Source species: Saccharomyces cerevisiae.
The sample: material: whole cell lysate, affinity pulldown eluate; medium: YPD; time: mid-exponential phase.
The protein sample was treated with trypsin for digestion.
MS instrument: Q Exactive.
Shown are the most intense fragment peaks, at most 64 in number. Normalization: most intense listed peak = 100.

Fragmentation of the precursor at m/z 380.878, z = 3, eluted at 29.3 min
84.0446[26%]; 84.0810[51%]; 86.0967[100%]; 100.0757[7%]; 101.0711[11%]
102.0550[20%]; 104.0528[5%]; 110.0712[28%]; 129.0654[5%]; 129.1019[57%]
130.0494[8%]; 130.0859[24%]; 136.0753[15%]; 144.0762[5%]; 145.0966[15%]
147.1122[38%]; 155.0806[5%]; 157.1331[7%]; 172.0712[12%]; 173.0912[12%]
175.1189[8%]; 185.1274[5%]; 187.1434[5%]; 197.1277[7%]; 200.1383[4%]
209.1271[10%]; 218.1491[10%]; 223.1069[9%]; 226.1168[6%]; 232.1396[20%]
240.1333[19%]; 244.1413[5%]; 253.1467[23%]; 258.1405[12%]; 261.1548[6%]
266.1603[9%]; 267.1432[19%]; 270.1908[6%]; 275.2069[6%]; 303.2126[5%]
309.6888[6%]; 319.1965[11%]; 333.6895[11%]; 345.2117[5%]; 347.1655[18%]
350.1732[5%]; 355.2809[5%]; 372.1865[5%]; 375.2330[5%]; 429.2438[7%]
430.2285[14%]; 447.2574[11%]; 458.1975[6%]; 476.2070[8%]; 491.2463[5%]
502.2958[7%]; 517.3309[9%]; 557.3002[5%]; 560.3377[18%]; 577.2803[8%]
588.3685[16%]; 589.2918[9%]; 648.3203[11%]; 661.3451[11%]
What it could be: {"HKPSMLQTAK": "99%"}
Intensity explained: 49%
Backbone bonds with an ion: 6 of 9
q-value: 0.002
Taxon: Saccharomyces cerevisiae
Order not shown by the fragments: H1-K2, P3-M5
Peak annotations: 147.1122 y(1); 218.1491 y(2); 319.1965 y(3); 447.2574 y(4); 560.3377 y(5); 266.1603 b(2); 129.1019 y(1)-H2O; 130.0859 y(1)-NH3; 200.1383 y(2)-H2O; 429.2438 y(4)-H2O; 430.2285 y(4)-NH3; 84.0446 Q-NH3 immonium; 84.0810 K-NH3 immonium; 86.0967 L/I immonium; 101.0711 Q immonium; 104.0528 M immonium; 110.0712 H immonium